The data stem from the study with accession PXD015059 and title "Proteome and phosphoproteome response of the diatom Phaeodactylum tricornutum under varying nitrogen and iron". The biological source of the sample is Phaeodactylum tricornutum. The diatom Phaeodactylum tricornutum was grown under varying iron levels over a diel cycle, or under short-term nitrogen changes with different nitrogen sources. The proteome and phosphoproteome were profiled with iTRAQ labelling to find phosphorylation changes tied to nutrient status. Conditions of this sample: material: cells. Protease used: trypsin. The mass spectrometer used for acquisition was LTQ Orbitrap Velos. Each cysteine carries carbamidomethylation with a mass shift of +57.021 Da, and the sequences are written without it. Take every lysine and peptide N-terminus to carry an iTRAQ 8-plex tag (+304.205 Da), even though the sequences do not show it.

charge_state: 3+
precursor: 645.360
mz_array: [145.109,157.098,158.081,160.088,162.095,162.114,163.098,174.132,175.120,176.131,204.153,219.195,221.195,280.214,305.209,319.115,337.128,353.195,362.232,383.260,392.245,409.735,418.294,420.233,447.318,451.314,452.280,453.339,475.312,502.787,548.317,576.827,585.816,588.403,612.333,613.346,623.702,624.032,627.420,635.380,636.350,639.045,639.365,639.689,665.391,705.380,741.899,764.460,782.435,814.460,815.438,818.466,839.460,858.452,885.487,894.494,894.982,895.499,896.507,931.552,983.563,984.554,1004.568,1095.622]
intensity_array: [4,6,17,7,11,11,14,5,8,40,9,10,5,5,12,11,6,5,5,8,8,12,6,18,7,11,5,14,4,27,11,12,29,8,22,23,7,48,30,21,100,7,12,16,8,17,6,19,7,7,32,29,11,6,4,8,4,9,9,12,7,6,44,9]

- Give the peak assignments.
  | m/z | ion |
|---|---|
| 451.314 | y1 +K |
| 782.435 | y4 +PM(ox)S |
| 839.460 | y5 +G |
| 420.233 | y5^2 |
| 585.816 | y8^2 +PPH |
| 741.899 | y11^2 +VNV |
| 452.280 | b1 +F |
| 665.391 | b3 +VN |
| 764.460 | b4 +V |
| 1095.622 | b7 +PPH |
| 548.317 | b7^2 |
| 576.827 | b8^2 +G |
| 624.032 | precursor-CH4SO^3 |
| 639.365 | precursor-H2O^3 |
| 639.689 | precursor-NH3^3 |

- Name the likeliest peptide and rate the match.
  {"FVNVPPHGPM(ox)SK": "confident, 99%"}

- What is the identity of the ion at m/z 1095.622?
  Ion: b7. m/z: 1095.622. Corresponds to the first 7 residues (FVNVPPH), charge 1+.

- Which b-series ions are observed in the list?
  b1, b3, b4, b7 and b8.